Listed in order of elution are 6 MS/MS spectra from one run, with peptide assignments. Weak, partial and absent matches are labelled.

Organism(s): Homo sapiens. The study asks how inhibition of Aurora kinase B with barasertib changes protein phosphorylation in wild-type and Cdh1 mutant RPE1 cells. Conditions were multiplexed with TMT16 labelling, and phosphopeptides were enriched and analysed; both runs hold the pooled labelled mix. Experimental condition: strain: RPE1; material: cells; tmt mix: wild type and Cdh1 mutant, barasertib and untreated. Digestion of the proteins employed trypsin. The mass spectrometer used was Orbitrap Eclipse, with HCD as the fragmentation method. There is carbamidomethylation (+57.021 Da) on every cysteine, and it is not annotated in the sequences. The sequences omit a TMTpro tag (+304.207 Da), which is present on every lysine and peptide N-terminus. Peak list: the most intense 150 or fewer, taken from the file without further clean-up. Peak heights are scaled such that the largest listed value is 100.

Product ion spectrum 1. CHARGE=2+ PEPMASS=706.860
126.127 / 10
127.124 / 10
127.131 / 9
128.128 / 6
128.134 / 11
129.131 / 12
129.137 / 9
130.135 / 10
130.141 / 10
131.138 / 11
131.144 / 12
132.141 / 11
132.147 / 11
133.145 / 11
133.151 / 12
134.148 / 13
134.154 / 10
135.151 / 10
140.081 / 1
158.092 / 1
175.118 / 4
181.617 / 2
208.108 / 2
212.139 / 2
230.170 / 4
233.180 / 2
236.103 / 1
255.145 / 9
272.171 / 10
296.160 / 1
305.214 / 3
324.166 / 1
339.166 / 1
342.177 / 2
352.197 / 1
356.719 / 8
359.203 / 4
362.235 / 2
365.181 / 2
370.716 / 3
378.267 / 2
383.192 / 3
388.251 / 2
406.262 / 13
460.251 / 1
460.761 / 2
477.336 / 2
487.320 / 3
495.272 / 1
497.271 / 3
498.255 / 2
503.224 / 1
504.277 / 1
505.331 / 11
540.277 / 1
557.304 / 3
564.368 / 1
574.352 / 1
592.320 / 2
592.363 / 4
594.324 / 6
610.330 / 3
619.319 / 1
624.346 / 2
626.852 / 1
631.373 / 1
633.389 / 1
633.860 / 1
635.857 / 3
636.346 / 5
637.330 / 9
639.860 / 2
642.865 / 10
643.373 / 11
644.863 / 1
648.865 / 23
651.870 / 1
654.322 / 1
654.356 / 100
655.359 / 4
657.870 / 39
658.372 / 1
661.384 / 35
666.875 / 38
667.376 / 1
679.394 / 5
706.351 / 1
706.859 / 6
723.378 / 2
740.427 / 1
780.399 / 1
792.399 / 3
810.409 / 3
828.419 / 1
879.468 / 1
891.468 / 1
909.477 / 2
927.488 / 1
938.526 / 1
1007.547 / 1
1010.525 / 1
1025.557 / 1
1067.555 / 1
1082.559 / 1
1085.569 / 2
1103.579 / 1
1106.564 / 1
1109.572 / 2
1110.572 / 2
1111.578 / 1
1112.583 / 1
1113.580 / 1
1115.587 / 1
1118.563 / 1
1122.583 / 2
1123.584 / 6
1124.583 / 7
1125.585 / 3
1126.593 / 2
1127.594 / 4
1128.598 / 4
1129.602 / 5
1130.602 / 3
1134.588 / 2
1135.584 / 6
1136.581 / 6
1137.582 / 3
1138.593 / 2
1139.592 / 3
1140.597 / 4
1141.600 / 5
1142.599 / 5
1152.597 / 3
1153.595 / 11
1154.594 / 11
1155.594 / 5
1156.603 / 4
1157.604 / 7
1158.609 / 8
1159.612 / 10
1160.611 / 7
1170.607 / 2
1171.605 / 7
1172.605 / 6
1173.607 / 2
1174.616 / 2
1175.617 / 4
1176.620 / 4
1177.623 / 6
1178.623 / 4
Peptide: TVSS(ph)PPTSPR (99%)
PTMs: phosphorylation on S4; Matched intensity: 57%; Neutral mass: 1411.705 Da
Peak identities: reporter ion (126.13); reporter ion (127.12); reporter ion (127.13); reporter ion (128.13); reporter ion (128.13); reporter ion (129.13); reporter ion (129.14); reporter ion (130.14); reporter ion (130.14); reporter ion (131.14); reporter ion (131.14); reporter ion (132.14); reporter ion (132.15); reporter ion (133.15); reporter ion (133.15); reporter ion (134.15); reporter ion (134.15); reporter ion (135.15); y1-NH3 (158.09); y1 (175.12); y2-NH3 (255.15); y2 (272.17); internal-PPT (296.16); tag ion (305.21); y3-NH3 (342.18); y3 (359.20); a1 (378.27); internal-PPTS (383.19); b1 (406.26); y4 (460.25); a2 (477.34); b2-H2O (487.32); b2 (505.33); y5-NH3 (540.28); y5 (557.30); a3 (564.37); b3-H2O (574.35); b3 (592.36); y6-H2O (636.35); y6-NH3 (637.33); y6 (654.36); y6 iso1 (655.36); prec-H3PO4 2+ (657.87); prec-H3PO4 2+ iso1 (658.37); b4-H3PO4 (661.38); prec 2+ (706.86); y7-H3PO4 (723.38); y8-H3PO4 (810.41); y9-H3PO4 (909.48)

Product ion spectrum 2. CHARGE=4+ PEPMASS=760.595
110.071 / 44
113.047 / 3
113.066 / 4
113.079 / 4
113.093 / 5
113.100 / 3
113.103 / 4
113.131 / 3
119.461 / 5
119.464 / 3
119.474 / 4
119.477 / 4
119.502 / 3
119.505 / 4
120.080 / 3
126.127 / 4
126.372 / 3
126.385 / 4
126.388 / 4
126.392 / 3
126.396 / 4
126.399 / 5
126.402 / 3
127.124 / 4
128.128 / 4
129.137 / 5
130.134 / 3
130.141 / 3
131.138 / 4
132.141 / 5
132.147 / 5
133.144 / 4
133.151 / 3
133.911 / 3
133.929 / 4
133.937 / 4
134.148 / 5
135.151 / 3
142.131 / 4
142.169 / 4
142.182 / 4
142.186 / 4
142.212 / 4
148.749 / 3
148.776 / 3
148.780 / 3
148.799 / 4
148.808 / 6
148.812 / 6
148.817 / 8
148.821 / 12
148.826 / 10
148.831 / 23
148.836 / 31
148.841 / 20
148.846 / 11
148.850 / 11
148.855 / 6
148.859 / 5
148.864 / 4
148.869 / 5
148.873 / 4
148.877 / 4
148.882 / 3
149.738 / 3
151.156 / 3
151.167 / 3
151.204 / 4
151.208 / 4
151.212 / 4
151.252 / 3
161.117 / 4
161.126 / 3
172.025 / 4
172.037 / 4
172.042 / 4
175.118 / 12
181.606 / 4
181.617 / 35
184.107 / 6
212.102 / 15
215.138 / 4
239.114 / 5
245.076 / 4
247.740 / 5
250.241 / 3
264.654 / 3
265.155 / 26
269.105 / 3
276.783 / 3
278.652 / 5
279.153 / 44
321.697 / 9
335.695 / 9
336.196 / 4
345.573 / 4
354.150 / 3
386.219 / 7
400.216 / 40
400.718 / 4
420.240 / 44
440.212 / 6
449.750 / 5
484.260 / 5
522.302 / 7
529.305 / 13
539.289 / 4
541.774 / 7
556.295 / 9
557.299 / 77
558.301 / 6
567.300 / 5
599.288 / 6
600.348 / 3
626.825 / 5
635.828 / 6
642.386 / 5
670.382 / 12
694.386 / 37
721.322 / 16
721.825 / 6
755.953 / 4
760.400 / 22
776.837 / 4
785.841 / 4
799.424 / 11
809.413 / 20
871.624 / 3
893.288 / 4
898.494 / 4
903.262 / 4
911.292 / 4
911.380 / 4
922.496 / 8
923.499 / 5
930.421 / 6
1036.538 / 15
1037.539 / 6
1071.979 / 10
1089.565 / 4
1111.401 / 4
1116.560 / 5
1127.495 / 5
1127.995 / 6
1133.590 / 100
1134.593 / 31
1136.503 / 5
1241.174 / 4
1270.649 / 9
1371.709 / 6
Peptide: DHIEVS(ph)DDEDETHPNIDTASLFR (99%)
PTMs: phosphorylation on S6; Matched intensity: 59%; Neutral mass: 3038.351 Da
Peak identities: imm. H (110.07); imm. F (120.08); reporter ion (126.13); reporter ion (127.12); reporter ion (128.13); reporter ion (129.14); reporter ion (130.13); reporter ion (130.14); reporter ion (131.14); reporter ion (132.14); reporter ion (132.15); reporter ion (133.14); reporter ion (133.15); reporter ion (134.15); reporter ion (135.15); y1 (175.12); internal-PN-CO (184.11); internal-PN (212.10); internal-TH (239.11); internal-DE (245.08); b2 2+ (279.15); b3 2+ (335.70); b3 2+ iso1 (336.20); b4 2+ (400.22); b4 2+ iso1 (400.72); b1 (420.24); internal-PNID (440.21); b5 2+ (449.75); b6-H3PO4 2+ (484.26); y4 (522.30); a2 (529.31); b2-H2O (539.29); b7-H3PO4 2+ (541.77); b2 (557.30); b2 iso1 (558.30); y10 2+ (567.30); b8-H3PO4 2+ (599.29); y11-H2O 2+ (626.83); y11 2+ (635.83); a3 (642.39); b3 (670.38); y6 (694.39); b10-H3PO4 2+ (721.32); b10-H3PO4 2+ iso1 (721.83); b11-H3PO4 2+ (785.84); b4 (799.42); y7 (809.41); b5 (898.49); y8 (922.50); y8 iso1 (923.50); y16 2+ (930.42); y9 (1036.54); y9 iso1 (1037.54); y19-H3PO4 2+ (1071.98); y10-NH3 (1116.56); y10 (1133.59); y10 iso1 (1134.59); y20-H3PO4 2+ (1136.50); y11 (1270.65); y12 (1371.71)

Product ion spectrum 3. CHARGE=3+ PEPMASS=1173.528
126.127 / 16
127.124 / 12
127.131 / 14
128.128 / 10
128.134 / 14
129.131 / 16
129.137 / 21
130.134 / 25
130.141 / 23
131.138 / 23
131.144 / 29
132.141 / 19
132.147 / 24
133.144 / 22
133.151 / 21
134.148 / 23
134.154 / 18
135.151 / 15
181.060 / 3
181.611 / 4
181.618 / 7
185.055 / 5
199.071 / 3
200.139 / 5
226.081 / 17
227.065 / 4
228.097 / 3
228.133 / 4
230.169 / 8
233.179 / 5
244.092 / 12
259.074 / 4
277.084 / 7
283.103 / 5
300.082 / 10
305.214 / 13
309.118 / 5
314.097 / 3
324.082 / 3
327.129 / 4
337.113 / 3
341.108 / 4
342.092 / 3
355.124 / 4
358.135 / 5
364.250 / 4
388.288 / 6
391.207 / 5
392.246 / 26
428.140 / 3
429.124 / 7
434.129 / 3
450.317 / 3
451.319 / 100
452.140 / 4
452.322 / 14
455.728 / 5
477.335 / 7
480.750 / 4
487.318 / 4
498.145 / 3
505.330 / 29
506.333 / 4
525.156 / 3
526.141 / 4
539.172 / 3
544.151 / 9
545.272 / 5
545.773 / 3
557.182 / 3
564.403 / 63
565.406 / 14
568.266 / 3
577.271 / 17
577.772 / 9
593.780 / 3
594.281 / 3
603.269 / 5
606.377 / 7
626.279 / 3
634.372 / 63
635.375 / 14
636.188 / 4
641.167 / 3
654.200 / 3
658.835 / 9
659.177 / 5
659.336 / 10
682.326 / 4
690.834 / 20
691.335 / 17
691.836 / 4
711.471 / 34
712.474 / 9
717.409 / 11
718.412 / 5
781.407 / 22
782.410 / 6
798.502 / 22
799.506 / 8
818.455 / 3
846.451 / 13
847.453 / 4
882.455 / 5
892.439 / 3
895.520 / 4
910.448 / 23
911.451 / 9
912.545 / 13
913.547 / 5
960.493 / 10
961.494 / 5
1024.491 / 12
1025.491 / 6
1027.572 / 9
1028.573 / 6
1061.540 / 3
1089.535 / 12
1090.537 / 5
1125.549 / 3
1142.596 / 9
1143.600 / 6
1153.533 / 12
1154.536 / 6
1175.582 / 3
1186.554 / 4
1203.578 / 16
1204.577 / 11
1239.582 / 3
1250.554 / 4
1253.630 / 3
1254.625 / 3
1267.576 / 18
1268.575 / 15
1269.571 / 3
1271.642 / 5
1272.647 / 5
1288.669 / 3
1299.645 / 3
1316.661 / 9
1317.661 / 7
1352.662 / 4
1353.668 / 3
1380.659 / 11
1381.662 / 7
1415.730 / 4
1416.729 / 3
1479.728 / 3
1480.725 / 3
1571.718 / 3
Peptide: SLEM(ox)ENENLVENGADS(ph)DEDDNSFLK (99%)
PTMs: oxidation on M4 and phosphorylation on S16; Matched intensity: 79%; Neutral mass: 3517.562 Da
Peak identities: reporter ion (126.13); reporter ion (127.12); reporter ion (127.13); reporter ion (128.13); reporter ion (128.13); reporter ion (129.13); reporter ion (129.14); reporter ion (130.13); reporter ion (130.14); reporter ion (131.14); reporter ion (131.14); reporter ion (132.14); reporter ion (132.15); reporter ion (133.14); reporter ion (133.15); reporter ion (134.15); reporter ion (134.15); reporter ion (135.15); internal-NL-CO (200.14); internal-EN-H2O (226.08); internal-NL (228.13); internal-EN (244.09); internal-EM(ox)-H2O (259.07); internal-EM(ox) (277.08); tag ion (305.21); internal-NEN (358.14); a1 (364.25); b1 (392.25); y1 (451.32); y1 iso1 (452.32); a2 (477.34); b2-H2O (487.32); b2 (505.33); b2 iso1 (506.33); y2 (564.40); y2 iso1 (565.41); a3 (606.38); b3 (634.37); b3 iso1 (635.38); y3 (711.47); y3 iso1 (712.47); b4-CH4SO (717.41); b4-CH4SO iso1 (718.41); b4 (781.41); b4 iso1 (782.41); y4 (798.50); y4 iso1 (799.51); b5-CH4SO (846.45); b5-CH4SO iso1 (847.45); a5 (882.46); b5-H2O (892.44); y5-NH3 (895.52); b5 (910.45); b5 iso1 (911.45); y5 (912.55); y5 iso1 (913.55); b6-CH4SO (960.49); b6-CH4SO iso1 (961.49); b6 (1024.49); b6 iso1 (1025.49); y6 (1027.57); y6 iso1 (1028.57); b7-CH4SO (1089.54); b7-CH4SO iso1 (1090.54); y7 (1142.60); y7 iso1 (1143.60); b7 (1153.53); b7 iso1 (1154.54); b8-CH4SO (1203.58); b8-CH4SO iso1 (1204.58); a8 (1239.58); b8-NH3 (1250.55); y8-H2O (1253.63); y8-H2O iso1 (1254.63); b8 (1267.58); b8 iso1 (1268.58); b8 iso2 (1269.57); y8 (1271.64); y8 iso1 (1272.65); b9-CH4SO (1316.66); b9-CH4SO iso1 (1317.66); a9 (1352.66); a9 iso1 (1353.67); b9 (1380.66); b9 iso1 (1381.66); b10-CH4SO (1415.73); b10-CH4SO iso1 (1416.73); b10 (1479.73); b10 iso1 (1480.73)

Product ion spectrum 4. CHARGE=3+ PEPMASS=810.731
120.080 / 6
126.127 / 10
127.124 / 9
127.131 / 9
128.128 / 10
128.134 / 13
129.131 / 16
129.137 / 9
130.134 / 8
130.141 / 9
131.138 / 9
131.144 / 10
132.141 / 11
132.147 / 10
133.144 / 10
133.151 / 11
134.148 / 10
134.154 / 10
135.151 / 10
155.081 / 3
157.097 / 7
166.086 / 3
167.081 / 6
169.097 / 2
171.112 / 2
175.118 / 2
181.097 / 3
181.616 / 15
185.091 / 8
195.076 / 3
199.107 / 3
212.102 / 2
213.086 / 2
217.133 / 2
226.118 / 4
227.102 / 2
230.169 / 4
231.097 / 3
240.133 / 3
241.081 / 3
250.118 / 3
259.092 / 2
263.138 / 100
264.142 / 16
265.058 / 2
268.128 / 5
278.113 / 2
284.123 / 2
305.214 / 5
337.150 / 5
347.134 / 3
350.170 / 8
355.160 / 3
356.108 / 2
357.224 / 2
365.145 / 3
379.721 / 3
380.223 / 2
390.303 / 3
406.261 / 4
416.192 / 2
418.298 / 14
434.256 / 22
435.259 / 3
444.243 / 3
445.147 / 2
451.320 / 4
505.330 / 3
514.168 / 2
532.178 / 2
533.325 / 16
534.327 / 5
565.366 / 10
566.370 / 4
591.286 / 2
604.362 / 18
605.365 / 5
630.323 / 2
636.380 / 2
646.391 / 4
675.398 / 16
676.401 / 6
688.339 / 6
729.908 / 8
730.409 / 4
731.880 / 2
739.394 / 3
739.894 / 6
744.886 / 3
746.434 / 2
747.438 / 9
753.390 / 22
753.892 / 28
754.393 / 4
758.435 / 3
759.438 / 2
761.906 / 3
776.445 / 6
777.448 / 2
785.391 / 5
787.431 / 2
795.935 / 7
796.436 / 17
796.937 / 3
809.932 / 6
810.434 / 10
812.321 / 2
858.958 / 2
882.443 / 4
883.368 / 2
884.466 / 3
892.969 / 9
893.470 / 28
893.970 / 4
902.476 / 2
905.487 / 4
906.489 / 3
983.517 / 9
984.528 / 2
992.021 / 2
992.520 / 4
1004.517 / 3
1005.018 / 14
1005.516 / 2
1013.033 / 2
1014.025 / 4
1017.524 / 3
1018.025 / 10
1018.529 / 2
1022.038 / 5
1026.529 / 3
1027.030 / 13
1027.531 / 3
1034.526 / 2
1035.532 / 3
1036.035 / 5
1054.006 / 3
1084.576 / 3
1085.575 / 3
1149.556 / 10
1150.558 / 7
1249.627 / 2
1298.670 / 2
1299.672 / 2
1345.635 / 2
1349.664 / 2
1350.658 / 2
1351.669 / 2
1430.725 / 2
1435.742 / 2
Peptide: EVAATEEDVTRLPS(ph)PTSPF (98%)
PTMs: phosphorylation on S14; Matched intensity: 63%; Neutral mass: 2429.171 Da
Peak identities: imm. F (120.08); reporter ion (126.13); reporter ion (127.12); reporter ion (127.13); reporter ion (128.13); reporter ion (128.13); reporter ion (129.13); reporter ion (129.14); reporter ion (130.13); reporter ion (130.14); reporter ion (131.14); reporter ion (131.14); reporter ion (132.14); reporter ion (132.15); reporter ion (133.14); reporter ion (133.15); reporter ion (134.15); reporter ion (134.15); reporter ion (135.15); internal-SP-CO (157.10); y1 (166.09); internal-SP-H2O (167.08); internal-VA (171.11); internal-PT-H2O (181.10); internal-SP (185.09); internal-PT (199.11); internal-TE-H2O (213.09); internal-TE (231.10); internal-EE-H2O (241.08); internal-EE (259.09); y2 (263.14); y2 iso1 (264.14); internal-PS(ph) (265.06); tag ion (305.21); y3 (350.17); internal-VTR (357.22); a1 (406.26); b1 (434.26); b1 iso1 (435.26); a2 (505.33); b2 (533.33); b2 iso1 (534.33); b3 (604.36); b3 iso1 (605.37); b4 (675.40); b4 iso1 (676.40); b11 2+ (753.39); b11 2+ iso1 (753.89); b11 2+ iso2 (754.39); b5-H2O (758.44); b5-H2O iso1 (759.44); b5 (776.45); b5 iso1 (777.45); b14-H3PO4 2+ (892.97); b6 (905.49); b6 iso1 (906.49); b16-H3PO4 2+ (992.02); b16-H3PO4 2+ iso1 (992.52); b7 (1034.53); b17-H3PO4 2+ (1035.53); b17-H3PO4 2+ iso1 (1036.04); y10-H3PO4 (1084.58); y10-H3PO4 iso1 (1085.58); b8 (1149.56); b8 iso1 (1150.56); y12-H3PO4 (1298.67); y12-H3PO4 iso1 (1299.67); b10 (1349.66); b10 iso1 (1350.66); b10 iso2 (1351.67)

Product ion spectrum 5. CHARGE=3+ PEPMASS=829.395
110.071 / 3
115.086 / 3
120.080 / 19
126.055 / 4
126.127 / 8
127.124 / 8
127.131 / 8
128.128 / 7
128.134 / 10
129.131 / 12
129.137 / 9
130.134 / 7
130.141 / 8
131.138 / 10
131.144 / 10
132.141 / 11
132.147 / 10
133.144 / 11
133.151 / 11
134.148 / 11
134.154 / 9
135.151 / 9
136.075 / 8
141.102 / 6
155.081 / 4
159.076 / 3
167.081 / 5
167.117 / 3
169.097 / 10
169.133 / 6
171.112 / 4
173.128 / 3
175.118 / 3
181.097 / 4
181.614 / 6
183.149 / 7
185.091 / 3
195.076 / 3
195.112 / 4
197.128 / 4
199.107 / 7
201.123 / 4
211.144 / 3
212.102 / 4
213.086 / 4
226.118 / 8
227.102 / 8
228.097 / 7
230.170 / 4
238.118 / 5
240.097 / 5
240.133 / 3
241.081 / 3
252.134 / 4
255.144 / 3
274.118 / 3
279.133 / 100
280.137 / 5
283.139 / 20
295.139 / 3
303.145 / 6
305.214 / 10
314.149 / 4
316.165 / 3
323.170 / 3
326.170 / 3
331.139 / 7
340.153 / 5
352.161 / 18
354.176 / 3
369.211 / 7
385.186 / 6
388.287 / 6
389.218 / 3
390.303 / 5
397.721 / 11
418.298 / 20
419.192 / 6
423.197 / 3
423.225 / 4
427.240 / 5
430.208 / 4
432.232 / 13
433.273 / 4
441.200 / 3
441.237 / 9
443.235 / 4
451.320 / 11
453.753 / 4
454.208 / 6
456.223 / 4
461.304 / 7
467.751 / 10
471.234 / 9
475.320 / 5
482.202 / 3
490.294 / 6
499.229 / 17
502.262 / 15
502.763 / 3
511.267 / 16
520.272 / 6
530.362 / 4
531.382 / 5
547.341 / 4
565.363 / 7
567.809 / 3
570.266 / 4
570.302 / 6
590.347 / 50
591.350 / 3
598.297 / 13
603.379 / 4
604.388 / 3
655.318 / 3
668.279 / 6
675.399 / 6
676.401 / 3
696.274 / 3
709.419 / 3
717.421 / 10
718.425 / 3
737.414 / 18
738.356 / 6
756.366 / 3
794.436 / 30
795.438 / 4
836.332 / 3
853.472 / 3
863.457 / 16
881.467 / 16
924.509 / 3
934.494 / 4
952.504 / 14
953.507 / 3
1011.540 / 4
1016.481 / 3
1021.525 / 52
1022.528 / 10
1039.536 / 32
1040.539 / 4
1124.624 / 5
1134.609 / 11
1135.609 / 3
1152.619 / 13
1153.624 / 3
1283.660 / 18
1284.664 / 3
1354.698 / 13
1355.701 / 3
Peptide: LGDFGSASIMAPANSFVGT(ph)PY (70%); or LGDFGSASIMAPANS(ph)FVGTPY (25%)
Same sequence; the site is what is uncertain.
Neutral mass: 2485.163 Da
Peak identities under the best match: imm. F (120.08); reporter ion (126.13); reporter ion (127.12); reporter ion (127.13); reporter ion (128.13); reporter ion (128.13); reporter ion (129.13); reporter ion (129.14); reporter ion (130.13); reporter ion (130.14); reporter ion (131.14); reporter ion (131.14); reporter ion (132.14); reporter ion (132.15); reporter ion (133.14); reporter ion (133.15); reporter ion (134.15); reporter ion (134.15); reporter ion (135.15); imm. Y (136.08); internal-AP-CO (141.10); internal-SA (159.08); internal-AP (169.10); internal-SI-CO (173.13); internal-SI (201.12); internal-APA (240.13); y2 (279.13); y2 iso1 (280.14); internal-PAN (283.14); tag ion (305.21); internal-APAN (354.18); a1 (390.30); b1 (418.30); y4-H3PO4 (419.19); b2 (475.32); b3 (590.35); b3 iso1 (591.35); a4 (709.42); b4 (737.41); b5 (794.44); b5 iso1 (795.44); a6 (853.47); b6-H2O (863.46); b6 (881.47); a7 (924.51); b7-H2O (934.49); b7 (952.50); b7 iso1 (953.51); a8 (1011.54); b8-H2O (1021.53); b8-H2O iso1 (1022.53); b8 (1039.54); b8 iso1 (1040.54); a9 (1124.62); b9-H2O (1134.61); b9-H2O iso1 (1135.61); b9 (1152.62); b9 iso1 (1153.62); b10 (1283.66); b10 iso1 (1284.66); b11 (1354.70); b11 iso1 (1355.70)

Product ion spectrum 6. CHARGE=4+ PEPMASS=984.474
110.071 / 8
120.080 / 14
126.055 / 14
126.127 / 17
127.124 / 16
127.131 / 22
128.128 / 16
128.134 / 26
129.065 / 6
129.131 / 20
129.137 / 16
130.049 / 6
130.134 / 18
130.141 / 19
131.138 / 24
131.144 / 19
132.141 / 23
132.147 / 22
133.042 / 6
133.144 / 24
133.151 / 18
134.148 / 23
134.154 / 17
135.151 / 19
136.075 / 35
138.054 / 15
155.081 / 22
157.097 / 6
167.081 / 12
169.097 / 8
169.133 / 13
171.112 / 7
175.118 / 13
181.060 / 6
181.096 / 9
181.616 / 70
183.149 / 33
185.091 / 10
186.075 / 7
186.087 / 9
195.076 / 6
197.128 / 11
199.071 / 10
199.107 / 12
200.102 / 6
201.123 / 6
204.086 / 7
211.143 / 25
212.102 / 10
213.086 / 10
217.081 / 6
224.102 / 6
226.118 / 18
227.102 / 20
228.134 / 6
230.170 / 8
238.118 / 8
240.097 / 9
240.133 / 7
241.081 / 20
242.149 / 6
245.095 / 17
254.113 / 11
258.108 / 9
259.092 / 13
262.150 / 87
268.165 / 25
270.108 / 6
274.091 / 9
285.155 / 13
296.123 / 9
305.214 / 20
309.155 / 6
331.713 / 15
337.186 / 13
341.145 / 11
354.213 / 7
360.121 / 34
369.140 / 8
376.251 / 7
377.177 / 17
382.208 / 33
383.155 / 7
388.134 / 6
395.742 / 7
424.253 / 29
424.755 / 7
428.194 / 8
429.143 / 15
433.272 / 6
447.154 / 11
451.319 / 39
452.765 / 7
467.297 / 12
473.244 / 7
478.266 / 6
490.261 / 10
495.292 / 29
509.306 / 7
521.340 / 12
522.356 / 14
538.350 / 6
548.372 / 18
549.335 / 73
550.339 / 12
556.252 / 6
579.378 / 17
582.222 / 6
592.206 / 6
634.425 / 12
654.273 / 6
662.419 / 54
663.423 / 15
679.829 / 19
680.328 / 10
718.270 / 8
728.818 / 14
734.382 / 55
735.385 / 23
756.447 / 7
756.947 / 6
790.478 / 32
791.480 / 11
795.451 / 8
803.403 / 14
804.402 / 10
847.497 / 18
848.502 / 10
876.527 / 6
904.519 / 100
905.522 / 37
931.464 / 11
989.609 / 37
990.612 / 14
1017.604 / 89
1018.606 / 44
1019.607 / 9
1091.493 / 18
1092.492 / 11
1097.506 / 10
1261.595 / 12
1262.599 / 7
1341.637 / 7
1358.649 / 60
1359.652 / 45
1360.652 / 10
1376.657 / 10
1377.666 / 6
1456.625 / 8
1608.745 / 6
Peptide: PFLQGGLPLGNLPSSSPM(ox)DSYPGLCQS(ph)PFLDSR (99%)
PTMs: oxidation on M18 and phosphorylation on S27; Matched intensity: 70%; Neutral mass: 3933.867 Da
Peak identities: imm. F (120.08); reporter ion (126.13); reporter ion (127.12); reporter ion (127.13); reporter ion (128.13); reporter ion (128.13); reporter ion (129.13); reporter ion (129.14); reporter ion (130.13); reporter ion (130.14); reporter ion (131.14); reporter ion (131.14); reporter ion (132.14); reporter ion (132.15); imm. C(cam) (133.04); reporter ion (133.14); reporter ion (133.15); reporter ion (134.15); reporter ion (134.15); reporter ion (135.15); imm. Y (136.08); internal-PG (155.08); internal-PS-CO (157.10); internal-PS-H2O (167.08); internal-GL (171.11); y1 (175.12); internal-LP-CO (183.15); internal-PS (185.09); internal-QG (186.09); internal-LP (211.14); internal-NL (228.13); internal-LQ (242.15); internal-PM(ox) (245.10); y2 (262.15); internal-GLP (268.17); internal-LGN (285.16); tag ion (305.21); internal-PM(ox)D (360.12); y3 (377.18); internal-PLGN (382.21); internal-PGLC (428.19); internal-SPM(ox)D (447.15); y4 (490.26); internal-PLGNL (495.29); a2 (521.34); b2 (549.34); b2 iso1 (550.34); internal-PGLCQ (556.25); a3 (634.43); b3 (662.42); b3 iso1 (663.42); y12-H3PO4 2+ (679.83); y12-H3PO4 2+ iso1 (680.33); y12 2+ (728.82); y6 (734.38); y6 iso1 (735.39); b4 (790.48); b4 iso1 (791.48); y7-H3PO4 (803.40); y7-H3PO4 iso1 (804.40); b5 (847.50); b5 iso1 (848.50); a6 (876.53); b6 (904.52); b6 iso1 (905.52); y8-H3PO4 (931.46); a7 (989.61); a7 iso1 (990.61); b7 (1017.60); b7 iso1 (1018.61); b7 iso2 (1019.61); y9-H3PO4 (1091.49); y9-H3PO4 iso1 (1092.49); y11-H3PO4 (1261.60); y11-H3PO4 iso1 (1262.60); y12-H3PO4 (1358.65); y12-H3PO4 iso1 (1359.65); y12-H3PO4 iso2 (1360.65); y12 (1456.63); y14-H3PO4 (1608.75)